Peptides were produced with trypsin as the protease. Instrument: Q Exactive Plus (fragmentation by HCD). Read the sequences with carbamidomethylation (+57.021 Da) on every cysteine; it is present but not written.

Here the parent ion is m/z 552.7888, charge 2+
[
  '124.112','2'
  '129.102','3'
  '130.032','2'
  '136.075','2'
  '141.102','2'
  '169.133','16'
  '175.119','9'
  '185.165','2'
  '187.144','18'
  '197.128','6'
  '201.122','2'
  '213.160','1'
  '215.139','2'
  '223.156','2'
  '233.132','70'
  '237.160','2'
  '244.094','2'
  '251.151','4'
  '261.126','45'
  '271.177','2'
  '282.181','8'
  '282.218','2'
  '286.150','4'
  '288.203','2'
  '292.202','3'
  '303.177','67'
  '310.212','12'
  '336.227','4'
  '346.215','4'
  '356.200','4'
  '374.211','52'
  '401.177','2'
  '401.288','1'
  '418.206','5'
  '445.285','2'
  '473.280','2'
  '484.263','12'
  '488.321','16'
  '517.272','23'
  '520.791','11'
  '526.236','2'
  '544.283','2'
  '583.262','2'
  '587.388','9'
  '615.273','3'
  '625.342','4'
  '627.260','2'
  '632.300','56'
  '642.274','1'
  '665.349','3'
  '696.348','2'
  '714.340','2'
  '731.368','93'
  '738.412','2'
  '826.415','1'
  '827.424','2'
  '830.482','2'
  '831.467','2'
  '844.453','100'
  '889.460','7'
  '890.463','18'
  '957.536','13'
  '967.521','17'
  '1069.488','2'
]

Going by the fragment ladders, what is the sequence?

With a charge of 2+, the precursor at m/z 552.7888 amounts to 1103.563 Da as a neutral molecule.

y series, read from the C-terminus, starting from water plus a proton (19.018):
y1 175.119: +156.101 = R
y2 303.177: +128.058 = Q
y3 418.206: +115.029 = D
y4 517.272: +99.066 = V
y5 632.300: +115.028 = D
y6 731.368: +99.068 = V
y7 844.453: +113.085 = L/I
y8 957.536: +113.083 = L/I
What remains between the final y ion and the whole peptide (MH+)? 147.03 = M(+15.99)

The b series goes from the N-terminus, and its starting value is a proton (1.007):
b2 261.126: +260.119 = possibly L/I + M(+15.99), or P + Y (order not shown)
b3 374.211: +113.085 = L/I
b4 473.280: +99.069 = V

Matched peptide: M(+15.99)LLVDVDQR. Calculated mass: 1103.564 Da. Telling L from I takes more than these masses.

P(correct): 0.99
Explained peaks: y(1)+ (175.119), y(2)+ (303.177), y(3)+ (418.206), y(4)+ (517.272), y(5)+ (632.300), y(6)+ (731.368), y(7)+ (844.453), y(8)+ (957.536), b(2)+ (261.126), b(3)+ (374.211), b(4)+ (473.280), y(2)-NH3+ (286.150), y(3)-NH3+ (401.177), y(5)-NH3+ (615.273), y(6)-NH3+ (714.340), y(7)-NH3+ (827.424), b(2)-CH4SO+ (197.128), b(3)-CH4SO+ (310.212), b(3)-H2O+ (356.200), a(2)+ (233.132), a(3)+ (346.215), a(4)+ (445.285), parent-CH4SO++ (520.791), int LV-CO (185.165), int LV (213.160), int DQ (244.094)